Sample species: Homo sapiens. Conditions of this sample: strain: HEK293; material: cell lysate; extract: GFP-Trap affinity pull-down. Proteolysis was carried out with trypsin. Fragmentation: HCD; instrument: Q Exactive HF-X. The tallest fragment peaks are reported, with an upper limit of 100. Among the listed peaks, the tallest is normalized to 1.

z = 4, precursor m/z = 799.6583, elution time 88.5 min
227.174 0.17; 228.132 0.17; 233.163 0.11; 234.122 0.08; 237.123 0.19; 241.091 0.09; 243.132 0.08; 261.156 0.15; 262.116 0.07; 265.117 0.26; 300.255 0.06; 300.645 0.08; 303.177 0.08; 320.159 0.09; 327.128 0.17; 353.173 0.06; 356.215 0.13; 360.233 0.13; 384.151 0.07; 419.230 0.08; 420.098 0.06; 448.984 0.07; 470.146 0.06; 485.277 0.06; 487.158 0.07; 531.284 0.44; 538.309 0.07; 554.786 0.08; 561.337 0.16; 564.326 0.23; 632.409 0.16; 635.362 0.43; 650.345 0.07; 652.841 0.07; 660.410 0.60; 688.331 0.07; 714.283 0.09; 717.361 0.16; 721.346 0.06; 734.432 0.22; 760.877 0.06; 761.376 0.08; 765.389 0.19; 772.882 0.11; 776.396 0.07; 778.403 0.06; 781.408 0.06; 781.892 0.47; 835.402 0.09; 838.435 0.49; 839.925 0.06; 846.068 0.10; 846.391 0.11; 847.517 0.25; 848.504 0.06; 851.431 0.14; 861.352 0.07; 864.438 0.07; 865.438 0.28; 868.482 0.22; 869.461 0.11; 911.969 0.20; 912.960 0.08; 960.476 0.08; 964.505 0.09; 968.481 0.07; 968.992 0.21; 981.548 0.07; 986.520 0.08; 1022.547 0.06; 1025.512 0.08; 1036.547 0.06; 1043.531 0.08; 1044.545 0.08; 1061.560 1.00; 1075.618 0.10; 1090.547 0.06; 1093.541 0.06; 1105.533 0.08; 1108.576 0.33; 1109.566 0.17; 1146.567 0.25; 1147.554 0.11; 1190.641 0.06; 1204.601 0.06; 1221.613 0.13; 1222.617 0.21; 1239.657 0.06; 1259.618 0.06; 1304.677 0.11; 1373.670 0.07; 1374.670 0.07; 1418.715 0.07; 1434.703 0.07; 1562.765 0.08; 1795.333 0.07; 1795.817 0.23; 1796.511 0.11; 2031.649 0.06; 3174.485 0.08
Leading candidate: KITAFVPNDGCLNFIEENDEVLVAGFGRK
Estimated probability: 99%
Theoretical neutral mass: 3194.6070 Da
Bonds covered: 18 of 28
Protein match: Small ribosomal subunit protein uS12 (RPS23, P62266)
Taxon: Homo sapiens
Order not shown by the fragments: K1-F5, P7-D9, E20-V21, G25-F26, G27-K29
Interpreted peaks: int VAG 228.132; int GFG 262.116; int TAF 320.159; int PND 327.128; y3 360.233; int PNDG 384.151; int TAFV 419.230; int PNDGC 487.158; y10^2+ 538.309; b5 561.337; y5 564.326; a6 632.409; y6 635.362; y12^2+ 652.841; b6 660.410; y13^2+ 717.361; y7 734.432; b14^2+ 760.877; b14^2+ isotope 761.376; y14-H2O^2+ 772.882; y14^2+ 781.892; y15^2+ 838.435; y23^3+ 846.068; y8 847.517; y16^2+ 911.969; y17-NH3^2+ 960.476; y17^2+ 968.992; b9 986.520; y18^2+ 1025.512; b10 1043.531; y10 1075.618; y20^2+ 1105.533; b11 1146.567; y11 1190.641; b22-H2O^2+ 1222.617; y23-H2O^2+ 1259.618; y12 1304.677; b13 1373.670; b13 isotope 1374.670; b26^2+ 1418.715; y14 1562.765
Probably mixed in: LIEIGENVLNGSVPVSQFEINK, charge 3, m/z 800.43; its peaks: b2 227.174; y2 261.156; b3 356.215; y5 650.345; y6 778.403; y7 865.438; y8 964.505; y9 1061.560; b12 1239.657